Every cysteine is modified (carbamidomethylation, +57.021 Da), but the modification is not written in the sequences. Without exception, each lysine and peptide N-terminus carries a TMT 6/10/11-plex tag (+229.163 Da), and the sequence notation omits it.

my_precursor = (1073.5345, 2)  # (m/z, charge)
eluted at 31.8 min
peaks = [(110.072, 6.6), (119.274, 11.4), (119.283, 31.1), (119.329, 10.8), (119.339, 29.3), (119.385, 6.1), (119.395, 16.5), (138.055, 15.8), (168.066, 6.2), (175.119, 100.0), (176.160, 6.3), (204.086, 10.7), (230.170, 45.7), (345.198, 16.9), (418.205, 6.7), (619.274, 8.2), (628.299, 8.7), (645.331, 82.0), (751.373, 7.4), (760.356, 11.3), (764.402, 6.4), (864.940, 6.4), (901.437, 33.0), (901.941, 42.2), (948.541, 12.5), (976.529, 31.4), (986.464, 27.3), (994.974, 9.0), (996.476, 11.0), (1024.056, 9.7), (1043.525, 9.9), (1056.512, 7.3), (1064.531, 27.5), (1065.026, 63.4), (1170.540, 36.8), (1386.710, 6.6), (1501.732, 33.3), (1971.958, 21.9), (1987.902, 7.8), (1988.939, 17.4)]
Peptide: DCNKPSPEDNIQDR
Confidence: very high
Modifications: only the fixed ones | Elemental formula: C82[13C]8H146N24[15N]2O32S | Calculated monoisotopic mass: 2145.0526 Da | Matched intensity: 74% | Bond coverage: 8 of 13 | Measured neutral mass: 2145.054 Da | Residues whose order the peaks leave open: C2-N3, P5-S6, P7-E8, N10-I11, Q12-D13
Fragment ions:
175.119 → y1
418.205 → y3
645.331 → y5
760.356 → y6
986.464 → y8
1170.540 → y10
764.402 → y11(2+)
901.437 → y13(2+)
345.198 → b1
619.274 → b3
976.529 → b4
1386.710 → b8
1501.732 → b9
751.373 → b9(2+)
864.940 → b11(2+)
1971.958 → b13
628.299 → y5-NH3
948.541 → a4
1064.531 → prec-H2O(2+)
1065.026 → prec-NH3(2+)
230.170 → whole tag
901.941 → y13(2+) M+1

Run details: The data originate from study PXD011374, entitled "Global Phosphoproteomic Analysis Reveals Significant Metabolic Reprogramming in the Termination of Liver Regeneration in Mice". The biological material was derived from Mus musculus. The digesting enzyme was trypsin. Run on Q Exactive Plus, fragmented with HCD.